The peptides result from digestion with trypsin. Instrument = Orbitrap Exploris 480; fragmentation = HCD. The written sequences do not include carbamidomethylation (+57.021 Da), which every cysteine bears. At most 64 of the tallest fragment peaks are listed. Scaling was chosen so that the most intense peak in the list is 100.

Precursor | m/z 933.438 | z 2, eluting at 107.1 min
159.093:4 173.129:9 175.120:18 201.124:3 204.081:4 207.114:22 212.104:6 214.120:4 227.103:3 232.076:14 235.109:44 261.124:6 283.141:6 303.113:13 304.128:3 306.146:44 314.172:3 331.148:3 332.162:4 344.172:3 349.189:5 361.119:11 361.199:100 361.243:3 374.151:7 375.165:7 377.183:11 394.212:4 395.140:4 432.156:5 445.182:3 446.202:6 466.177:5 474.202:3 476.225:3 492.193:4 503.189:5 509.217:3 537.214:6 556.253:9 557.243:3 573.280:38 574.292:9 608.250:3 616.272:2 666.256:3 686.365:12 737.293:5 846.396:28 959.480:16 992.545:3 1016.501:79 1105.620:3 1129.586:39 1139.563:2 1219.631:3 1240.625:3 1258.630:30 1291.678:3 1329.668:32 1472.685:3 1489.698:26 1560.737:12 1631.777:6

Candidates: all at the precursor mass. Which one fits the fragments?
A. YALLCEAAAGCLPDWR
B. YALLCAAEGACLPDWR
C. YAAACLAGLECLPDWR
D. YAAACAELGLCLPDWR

Option D: YAAACAELGLCLPDWR.

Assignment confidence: secure
Interpreted peaks: imm. W 159.093, y1+ 175.120, AC-CO internal 204.081, a2+ 207.114, AAA internal 214.120, AC internal 232.076, b2+ 235.109, AAC internal 303.113, b3+ 306.146, AEL internal 314.172, y2-NH3+ 344.172, a4+ 349.189, CAE internal 361.119, y2+ 361.199, AAAC internal 374.151, b4+ 377.183, ACAE internal 432.156, CAEL internal 474.202, y3+ 476.225, a5+ 509.217, b5+ 537.214, y4-NH3+ 556.253, y4+ 573.280, b6+ 608.250, y5+ 686.365, b7+ 737.293, y6+ 846.396, y7+ 959.480, y8+ 1016.501, y9+ 1129.586, y10-H2O+ 1240.625, y10+ 1258.630, y11+ 1329.668, y12+ 1489.698, y13+ 1560.737, y14+ 1631.777